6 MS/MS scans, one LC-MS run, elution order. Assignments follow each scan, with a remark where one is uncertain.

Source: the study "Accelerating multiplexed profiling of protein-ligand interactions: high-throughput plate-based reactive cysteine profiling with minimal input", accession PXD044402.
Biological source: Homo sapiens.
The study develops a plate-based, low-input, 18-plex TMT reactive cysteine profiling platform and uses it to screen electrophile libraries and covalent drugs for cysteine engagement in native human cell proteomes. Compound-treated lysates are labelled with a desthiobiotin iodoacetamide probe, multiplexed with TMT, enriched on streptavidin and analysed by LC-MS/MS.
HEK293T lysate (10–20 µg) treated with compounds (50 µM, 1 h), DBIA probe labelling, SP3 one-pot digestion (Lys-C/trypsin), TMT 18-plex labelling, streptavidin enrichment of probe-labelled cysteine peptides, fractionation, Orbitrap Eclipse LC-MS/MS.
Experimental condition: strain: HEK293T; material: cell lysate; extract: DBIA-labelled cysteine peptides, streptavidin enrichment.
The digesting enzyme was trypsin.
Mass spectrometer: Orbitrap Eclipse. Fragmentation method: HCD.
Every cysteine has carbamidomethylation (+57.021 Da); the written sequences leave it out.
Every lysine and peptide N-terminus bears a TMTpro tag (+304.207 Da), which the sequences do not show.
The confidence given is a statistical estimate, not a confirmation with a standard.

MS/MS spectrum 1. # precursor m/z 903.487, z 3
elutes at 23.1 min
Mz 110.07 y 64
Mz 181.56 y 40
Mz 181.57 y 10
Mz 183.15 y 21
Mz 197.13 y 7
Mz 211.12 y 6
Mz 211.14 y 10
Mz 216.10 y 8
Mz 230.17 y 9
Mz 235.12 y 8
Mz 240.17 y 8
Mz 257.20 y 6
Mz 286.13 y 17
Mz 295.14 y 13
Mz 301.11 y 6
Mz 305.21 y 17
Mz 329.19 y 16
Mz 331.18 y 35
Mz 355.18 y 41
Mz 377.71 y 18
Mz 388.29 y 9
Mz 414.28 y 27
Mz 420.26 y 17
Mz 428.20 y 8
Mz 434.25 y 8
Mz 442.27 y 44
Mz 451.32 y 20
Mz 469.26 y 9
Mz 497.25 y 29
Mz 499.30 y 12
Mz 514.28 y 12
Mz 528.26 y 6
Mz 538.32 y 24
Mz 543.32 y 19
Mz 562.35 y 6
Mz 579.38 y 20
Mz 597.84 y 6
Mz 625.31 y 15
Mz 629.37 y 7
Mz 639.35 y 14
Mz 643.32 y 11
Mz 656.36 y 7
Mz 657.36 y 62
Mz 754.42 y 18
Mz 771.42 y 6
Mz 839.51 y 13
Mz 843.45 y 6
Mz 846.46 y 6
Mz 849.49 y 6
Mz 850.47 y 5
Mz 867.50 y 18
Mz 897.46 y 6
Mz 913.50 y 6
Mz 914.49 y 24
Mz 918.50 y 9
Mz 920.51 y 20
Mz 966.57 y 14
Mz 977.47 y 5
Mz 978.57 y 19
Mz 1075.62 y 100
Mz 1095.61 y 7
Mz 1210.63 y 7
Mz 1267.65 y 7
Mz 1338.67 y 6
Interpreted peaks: -
Candidate: no peptide assigned

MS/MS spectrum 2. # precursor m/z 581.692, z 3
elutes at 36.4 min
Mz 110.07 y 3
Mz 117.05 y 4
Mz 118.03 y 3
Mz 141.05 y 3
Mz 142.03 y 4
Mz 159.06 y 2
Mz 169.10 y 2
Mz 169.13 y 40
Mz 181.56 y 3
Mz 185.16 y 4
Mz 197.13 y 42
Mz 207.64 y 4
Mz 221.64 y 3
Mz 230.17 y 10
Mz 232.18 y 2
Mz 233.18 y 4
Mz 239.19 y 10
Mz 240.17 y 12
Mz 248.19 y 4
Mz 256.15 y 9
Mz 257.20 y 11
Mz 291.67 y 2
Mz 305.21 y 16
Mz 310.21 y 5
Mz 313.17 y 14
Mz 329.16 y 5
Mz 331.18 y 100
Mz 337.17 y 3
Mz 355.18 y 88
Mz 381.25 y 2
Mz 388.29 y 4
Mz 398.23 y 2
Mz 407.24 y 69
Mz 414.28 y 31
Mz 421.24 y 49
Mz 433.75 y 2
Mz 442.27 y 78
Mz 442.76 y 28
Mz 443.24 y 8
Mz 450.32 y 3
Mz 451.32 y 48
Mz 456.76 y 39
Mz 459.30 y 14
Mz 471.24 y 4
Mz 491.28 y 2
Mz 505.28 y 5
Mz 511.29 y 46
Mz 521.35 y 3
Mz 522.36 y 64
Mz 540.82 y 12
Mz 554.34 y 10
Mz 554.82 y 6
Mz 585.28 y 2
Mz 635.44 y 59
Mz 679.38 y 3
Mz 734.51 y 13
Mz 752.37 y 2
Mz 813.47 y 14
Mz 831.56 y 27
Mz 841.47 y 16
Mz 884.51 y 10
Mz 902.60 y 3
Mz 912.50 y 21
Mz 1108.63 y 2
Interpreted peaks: -
Candidate: not identified

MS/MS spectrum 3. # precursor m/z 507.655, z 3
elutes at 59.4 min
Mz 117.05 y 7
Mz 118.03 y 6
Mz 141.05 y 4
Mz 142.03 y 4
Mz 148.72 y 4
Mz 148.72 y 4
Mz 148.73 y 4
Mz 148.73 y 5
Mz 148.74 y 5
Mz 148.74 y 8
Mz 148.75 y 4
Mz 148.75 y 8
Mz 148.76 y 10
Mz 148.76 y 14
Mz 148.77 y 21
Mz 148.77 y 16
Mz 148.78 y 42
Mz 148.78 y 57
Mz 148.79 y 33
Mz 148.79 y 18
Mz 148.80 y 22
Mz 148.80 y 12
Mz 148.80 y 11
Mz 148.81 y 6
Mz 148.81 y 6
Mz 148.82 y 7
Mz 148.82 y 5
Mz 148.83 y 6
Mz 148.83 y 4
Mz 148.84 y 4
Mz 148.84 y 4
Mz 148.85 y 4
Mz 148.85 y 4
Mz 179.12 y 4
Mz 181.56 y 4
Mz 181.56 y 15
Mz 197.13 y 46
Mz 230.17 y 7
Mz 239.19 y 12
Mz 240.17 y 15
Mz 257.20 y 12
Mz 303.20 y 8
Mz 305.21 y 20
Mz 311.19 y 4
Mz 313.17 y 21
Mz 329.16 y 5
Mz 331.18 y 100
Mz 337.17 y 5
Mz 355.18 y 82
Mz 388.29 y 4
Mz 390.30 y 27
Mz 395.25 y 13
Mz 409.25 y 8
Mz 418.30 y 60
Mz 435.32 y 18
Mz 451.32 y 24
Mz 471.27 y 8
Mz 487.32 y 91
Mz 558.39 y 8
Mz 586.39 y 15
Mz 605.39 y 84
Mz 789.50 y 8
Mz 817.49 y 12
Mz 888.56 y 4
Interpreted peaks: -
Candidate: no peptide assigned

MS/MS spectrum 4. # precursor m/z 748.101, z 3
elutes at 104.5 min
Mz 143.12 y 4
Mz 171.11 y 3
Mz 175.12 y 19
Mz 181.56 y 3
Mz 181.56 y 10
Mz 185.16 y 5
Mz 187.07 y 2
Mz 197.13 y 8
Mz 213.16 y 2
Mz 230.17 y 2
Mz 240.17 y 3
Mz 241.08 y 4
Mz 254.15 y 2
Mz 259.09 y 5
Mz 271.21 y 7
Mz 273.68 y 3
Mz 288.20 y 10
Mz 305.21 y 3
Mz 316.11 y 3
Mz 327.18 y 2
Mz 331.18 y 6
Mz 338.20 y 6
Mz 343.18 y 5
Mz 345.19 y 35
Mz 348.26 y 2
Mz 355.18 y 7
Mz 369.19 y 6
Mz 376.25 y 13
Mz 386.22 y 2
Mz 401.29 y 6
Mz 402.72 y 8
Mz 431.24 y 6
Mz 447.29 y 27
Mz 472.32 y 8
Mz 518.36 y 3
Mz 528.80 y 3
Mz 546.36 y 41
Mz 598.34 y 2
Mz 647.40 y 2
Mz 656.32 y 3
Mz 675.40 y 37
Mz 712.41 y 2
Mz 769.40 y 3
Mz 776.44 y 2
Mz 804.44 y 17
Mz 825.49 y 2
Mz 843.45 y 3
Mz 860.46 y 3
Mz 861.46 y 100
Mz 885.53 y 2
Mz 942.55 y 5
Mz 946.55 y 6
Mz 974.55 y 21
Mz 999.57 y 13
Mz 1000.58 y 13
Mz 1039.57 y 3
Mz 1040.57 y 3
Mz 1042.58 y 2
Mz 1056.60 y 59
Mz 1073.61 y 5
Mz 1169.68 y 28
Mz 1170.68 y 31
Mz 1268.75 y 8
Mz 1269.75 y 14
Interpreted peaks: -
Candidate: no peptide assigned

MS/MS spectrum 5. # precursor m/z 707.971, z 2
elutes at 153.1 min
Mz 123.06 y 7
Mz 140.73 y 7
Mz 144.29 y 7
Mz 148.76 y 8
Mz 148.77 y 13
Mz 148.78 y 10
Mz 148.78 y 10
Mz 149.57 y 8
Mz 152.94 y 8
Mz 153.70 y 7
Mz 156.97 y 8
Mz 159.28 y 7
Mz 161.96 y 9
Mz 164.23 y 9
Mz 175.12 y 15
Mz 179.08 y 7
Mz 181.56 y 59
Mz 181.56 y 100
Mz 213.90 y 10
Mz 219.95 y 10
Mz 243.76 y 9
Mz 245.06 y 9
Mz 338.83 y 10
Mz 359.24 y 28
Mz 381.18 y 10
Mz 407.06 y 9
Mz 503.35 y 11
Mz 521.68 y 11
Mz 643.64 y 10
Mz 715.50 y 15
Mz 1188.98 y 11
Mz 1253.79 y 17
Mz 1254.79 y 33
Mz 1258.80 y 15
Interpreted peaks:
- y1, 175.12
- y3, 359.24
- b2, 503.35
- b4, 715.50
Candidate: VVLVLIDALR
Certainty: 35%
Other candidates: VVIVLIDALR - 35%

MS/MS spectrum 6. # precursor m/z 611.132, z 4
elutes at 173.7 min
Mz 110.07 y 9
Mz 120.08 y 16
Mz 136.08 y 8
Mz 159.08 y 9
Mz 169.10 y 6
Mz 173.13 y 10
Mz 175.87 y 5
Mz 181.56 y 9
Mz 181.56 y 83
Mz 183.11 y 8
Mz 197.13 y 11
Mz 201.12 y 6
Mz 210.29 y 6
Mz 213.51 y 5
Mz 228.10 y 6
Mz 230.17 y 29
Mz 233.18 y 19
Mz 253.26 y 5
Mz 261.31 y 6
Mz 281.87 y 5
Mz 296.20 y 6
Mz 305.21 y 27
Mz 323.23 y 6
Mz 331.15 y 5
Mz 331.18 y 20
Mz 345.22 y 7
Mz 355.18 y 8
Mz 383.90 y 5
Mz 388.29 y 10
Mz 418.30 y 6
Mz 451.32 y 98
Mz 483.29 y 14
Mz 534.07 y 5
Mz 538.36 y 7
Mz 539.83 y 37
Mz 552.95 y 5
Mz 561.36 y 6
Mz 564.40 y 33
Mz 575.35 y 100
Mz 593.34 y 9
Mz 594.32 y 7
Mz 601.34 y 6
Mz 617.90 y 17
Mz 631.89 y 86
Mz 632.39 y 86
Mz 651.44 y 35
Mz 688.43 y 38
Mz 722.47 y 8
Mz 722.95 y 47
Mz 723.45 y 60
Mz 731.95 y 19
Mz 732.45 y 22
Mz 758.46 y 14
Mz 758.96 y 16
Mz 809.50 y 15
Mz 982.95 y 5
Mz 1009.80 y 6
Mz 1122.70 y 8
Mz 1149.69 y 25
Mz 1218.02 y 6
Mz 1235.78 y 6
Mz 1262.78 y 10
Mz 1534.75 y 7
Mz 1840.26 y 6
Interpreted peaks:
- y1, 451.32
- y2, 564.40
- y3, 651.44
- y4, 722.47
- y5, 809.50
- b3^2, 345.22
- b5^2, 483.29
- b6^2, 539.83
- b7, 1149.69
- b7^2, 575.35
- b8, 1262.78
- b8^2, 631.89
- b9^2, 688.43
- b10^2, 731.95
- b10-H2O^2, 722.95
- b11-H2O^2, 758.46
- int SA, 159.08
- int LS-CO, 173.13
- int LS-H2O, 183.11
- int LS, 201.12
- imm Y, 136.08
- cleaved tag, 305.21
- b8^2 isotope, 632.39
- b10-H2O^2 isotope, 723.45
- b10^2 isotope, 732.45
- b11-H2O^2 isotope, 758.96
Candidate: RIDLYLALLSAVSASIK
Certainty: 99%
Other candidates: none found
Elemental formula: C100[13C]14H195N23[15N]4O30
Calculated monoisotopic mass: 2440.4914 Da
Cleavages seen: 12 of 16
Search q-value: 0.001
Residues the ladder does not order: R1-D3, L4-Y5, A11-V12